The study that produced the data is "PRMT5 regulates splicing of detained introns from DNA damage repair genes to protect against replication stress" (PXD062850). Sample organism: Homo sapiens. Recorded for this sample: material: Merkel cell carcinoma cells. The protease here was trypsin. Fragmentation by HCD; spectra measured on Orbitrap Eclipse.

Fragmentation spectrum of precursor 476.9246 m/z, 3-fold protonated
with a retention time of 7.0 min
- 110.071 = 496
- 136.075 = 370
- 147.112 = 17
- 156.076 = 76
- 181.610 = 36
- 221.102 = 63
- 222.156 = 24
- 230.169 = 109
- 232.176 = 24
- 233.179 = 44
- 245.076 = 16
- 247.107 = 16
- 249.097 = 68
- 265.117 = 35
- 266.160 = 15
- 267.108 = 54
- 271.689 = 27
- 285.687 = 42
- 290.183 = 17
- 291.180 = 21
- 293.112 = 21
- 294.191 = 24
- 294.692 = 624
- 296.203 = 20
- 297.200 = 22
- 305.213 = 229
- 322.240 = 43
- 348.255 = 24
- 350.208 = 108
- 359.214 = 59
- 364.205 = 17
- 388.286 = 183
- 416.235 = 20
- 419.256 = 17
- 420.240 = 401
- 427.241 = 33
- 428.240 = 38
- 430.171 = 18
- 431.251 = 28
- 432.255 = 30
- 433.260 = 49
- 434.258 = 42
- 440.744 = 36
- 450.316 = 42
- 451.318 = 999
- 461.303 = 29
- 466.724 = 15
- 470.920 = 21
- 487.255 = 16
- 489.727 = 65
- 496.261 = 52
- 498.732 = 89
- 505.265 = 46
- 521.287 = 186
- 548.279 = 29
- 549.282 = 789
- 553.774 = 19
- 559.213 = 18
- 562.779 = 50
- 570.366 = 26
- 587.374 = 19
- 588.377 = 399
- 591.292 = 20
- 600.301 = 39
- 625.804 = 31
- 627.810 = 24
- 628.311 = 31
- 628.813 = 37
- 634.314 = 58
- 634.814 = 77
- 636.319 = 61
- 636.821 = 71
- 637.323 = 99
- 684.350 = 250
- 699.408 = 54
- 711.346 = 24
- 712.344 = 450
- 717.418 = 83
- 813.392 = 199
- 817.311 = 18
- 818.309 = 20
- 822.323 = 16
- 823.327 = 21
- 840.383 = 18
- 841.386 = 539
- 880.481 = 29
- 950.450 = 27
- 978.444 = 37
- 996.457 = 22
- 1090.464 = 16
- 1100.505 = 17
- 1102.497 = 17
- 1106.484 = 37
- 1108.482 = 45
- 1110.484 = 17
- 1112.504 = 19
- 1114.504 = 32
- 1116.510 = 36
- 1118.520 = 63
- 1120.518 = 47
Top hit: [TMTpro]-DEEGGWK[TMTpro]
Confidence in the match: moderate
Not ruled out: none found
Observed mass: 1427.752 Da
Identified fragments: y1 = 451.318; y5 = 880.481; y5²⁺ = 440.744; y6²⁺ = 505.265; b1 = 420.240; b2 = 549.282; b6 = 978.444; y6-H2O²⁺ = 496.261; a2 = 521.287; a6 = 950.450; p-H2O³⁺ = 470.920; int. EGGW = 430.171; tag ion = 305.213